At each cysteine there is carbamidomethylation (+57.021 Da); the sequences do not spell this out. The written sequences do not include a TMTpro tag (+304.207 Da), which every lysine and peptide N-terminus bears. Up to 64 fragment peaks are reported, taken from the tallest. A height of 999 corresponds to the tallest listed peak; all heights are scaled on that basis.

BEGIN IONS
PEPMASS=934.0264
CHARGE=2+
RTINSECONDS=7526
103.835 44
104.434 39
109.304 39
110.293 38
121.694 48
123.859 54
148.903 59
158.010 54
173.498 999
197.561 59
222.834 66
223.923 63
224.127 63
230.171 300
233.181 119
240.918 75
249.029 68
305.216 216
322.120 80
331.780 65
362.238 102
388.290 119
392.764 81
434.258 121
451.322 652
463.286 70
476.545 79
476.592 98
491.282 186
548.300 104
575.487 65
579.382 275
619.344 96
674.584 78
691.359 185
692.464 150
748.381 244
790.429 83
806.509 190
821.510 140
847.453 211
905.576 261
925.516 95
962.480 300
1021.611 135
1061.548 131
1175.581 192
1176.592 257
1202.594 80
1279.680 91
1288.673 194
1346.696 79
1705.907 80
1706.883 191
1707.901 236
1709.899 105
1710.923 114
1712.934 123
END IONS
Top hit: GEGAEVDVNLQK, probability 99%
Modified residues: only the fixed ones
Chemical formula: C68[13C]14H137N17[15N]4O27
Calculated monoisotopic mass: 1866.0344 Da
Error: +2.1 ppm
Protein match: AHNAK nucleoprotein (Ahnak, E9Q616)
Protein's organism: Mus musculus
Stretches of unproven order: none
Interpreted peaks: 305.22 [cleaved tag], 362.24 [b1], 451.32 [y1], 463.29 [a2], 491.28 [b2], 548.30 [b3], 579.38 [y2], 619.34 [b4], 692.46 [y3], 748.38 [b5], 806.51 [y4], 847.45 [b6], 905.58 [y5], 925.52 [p-NH3++], 962.48 [b7], 1061.55 [b8], 1175.58 [b9], 1176.59 [b9 isotope], 1288.67 [b10]

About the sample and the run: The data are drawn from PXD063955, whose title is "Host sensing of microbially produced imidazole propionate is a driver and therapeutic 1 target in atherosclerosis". The sample was taken from Mus musculus. Cleaved with trypsin. Instrument = Orbitrap Fusion; fragmentation = HCD.